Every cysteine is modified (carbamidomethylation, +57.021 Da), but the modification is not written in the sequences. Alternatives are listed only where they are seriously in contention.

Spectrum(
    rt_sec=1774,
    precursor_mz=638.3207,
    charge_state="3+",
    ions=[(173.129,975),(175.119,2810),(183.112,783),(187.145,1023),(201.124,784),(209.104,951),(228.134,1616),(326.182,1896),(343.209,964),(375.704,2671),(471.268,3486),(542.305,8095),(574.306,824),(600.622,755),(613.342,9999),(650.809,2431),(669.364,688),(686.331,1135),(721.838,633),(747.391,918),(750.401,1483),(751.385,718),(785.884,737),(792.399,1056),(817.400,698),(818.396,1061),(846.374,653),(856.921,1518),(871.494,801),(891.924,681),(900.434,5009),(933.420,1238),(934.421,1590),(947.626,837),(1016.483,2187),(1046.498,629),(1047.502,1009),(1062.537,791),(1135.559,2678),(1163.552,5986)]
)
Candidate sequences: {"ISEMDRNLGFHAAGAPAR": "99%"}
Chemical formula: C81H129N27O25S | Theoretical neutral mass: 1911.9374 Da | Cleavages seen: 12 of 17 | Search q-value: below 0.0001 | Organism: Frankia alni | Order not fixed by the main ion series: M4-D5, R6-N7, L8-G9, G14-A15, P16-A17
Interpreted peaks: {"613.342": "y7", "542.305": "y6", "1163.552": "b10", "900.434": "y17++", "471.268": "y5", "175.119": "y1", "1135.559": "a10", "375.704": "y8++", "650.809": "b11++", "1016.483": "b9", "326.182": "y3-NH3", "228.134": "internal NL", "856.921": "y16++", "750.401": "y8", "686.331": "b12++", "792.399": "y15++", "173.129": "a2", "343.209": "y3", "209.104": "internal HA", "201.124": "b2", "183.112": "b2-H2O", "600.622": "y17+++", "669.364": "y13++", "891.924": "y17-NH3++", "846.374": "b7"}

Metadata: This sample is of Frankia alni ACN14a origin. Enzymatic digestion was performed using trypsin. The instrument used was Q Exactive.